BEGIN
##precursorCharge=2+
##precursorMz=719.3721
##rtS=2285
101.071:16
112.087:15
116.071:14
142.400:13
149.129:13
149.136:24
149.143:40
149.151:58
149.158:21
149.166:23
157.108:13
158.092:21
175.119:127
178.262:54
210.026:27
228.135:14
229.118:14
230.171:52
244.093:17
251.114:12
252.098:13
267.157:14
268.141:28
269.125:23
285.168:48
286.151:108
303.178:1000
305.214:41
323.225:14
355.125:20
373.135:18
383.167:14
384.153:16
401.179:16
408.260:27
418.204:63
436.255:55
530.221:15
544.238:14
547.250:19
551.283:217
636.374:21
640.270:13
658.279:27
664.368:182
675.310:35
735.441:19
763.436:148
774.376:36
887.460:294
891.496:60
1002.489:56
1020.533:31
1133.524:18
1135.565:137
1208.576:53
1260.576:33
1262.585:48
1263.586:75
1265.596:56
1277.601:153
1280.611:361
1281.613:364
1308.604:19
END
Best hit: (tmtpro)-MDLVQEDQR
ID confidence: 0.99
Also possible: n/a
Calculated mass: 1436.7254 Da
Mass error: +2.9 ppm
Matched intensity: 64%
Bond coverage: 8 of 8
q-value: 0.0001
What each peak is:
303.178 y2
887.460 y7
551.283 b2
664.368 b3
763.436 b4
1135.565 b7
175.119 y1
286.151 y2-NH3
418.204 y3
891.496 b5
1002.489 y8
436.255 b1
285.168 y2-H2O
305.214 cleaved tag
774.376 y6
675.310 y5
1020.533 b6
408.260 a1
658.279 y5-NH3
158.092 y1-NH3
636.374 a3
355.125 QED-H2O internal
547.250 y4
735.441 a4
373.135 QED internal
244.093 DQ internal
101.071 imm Q
401.179 y3-NH3
530.221 y4-NH3
112.087 imm R-NH3
229.118 DL internal
228.135 VQ internal
157.108 y1-H2O

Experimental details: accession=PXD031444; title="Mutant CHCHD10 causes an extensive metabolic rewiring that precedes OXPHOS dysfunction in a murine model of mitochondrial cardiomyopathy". This one is from Mus musculus. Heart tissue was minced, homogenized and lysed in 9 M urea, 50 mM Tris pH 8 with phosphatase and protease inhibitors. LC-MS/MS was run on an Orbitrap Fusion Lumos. The sample: material: heart. The peptides come from proteins digested with trypsin. Instrument used: Orbitrap Fusion Lumos. Fragmentation used: HCD.